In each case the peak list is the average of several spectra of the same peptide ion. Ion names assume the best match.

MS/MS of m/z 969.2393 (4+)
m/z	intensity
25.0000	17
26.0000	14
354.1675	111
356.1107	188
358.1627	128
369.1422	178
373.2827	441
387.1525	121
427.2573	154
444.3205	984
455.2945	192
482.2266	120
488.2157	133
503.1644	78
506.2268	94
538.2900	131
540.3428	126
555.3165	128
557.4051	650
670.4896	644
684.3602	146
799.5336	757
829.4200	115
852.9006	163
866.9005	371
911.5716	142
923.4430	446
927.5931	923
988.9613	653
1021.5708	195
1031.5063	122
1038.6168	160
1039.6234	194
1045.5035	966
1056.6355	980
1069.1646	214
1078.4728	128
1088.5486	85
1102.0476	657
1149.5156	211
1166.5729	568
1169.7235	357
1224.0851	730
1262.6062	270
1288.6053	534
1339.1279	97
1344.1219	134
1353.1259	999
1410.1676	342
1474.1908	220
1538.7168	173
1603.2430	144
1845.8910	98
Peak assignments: {"373.2827": "y3 +LIK", "444.3205": "y4 +A", "557.4051": "y5 +I", "670.4896": "y6 +I", "799.5336": "y7 +E", "927.5931": "y8 +Q", "1056.6355": "y9 +E", "1169.7235": "y10 +L", "506.2268": "b5", "1078.4728": "b10", "1149.5156": "b11 +A", "1262.6062": "b12 +I", "1538.7168": "b14 +FE", "866.9005": "b16++ +GH", "1845.8910": "b17 +I", "923.4430": "b17++", "988.9613": "b18++ +M", "1045.5035": "b19++ +L", "1102.0476": "b20++ +L", "1166.5729": "b21++ +E", "1224.0851": "b22++ +D", "1288.6053": "b23++ +E", "1353.1259": "b24++ +E", "1474.1908": "b26++ +LE", "455.2945": "y8-H2O++", "1038.6168": "y9-H2O", "488.2157": "b5-H2O", "1344.1219": "b24-H2O++", "358.1627": "internal LED", "369.1422": "internal EQE-H2O", "387.1525": "internal EQE", "427.2573": "internal EIIA", "503.1644": "internal EDEE", "1039.6234": "y9-H2O M+1"}
Peptide: AGETFGEEKEAIFEGHIMLLEDEELEQEIIALIK
Probability: 99%
Chemical formula: C173H273N39O59S | Explained intensity: 85% | Species: Escherichia coli | Stretches of unproven order: A1-F5, G6-E10, F13-E14, G15-H16, L32-K34

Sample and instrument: Biological source: Escherichia coli. How were the ions fragmented? By HCD.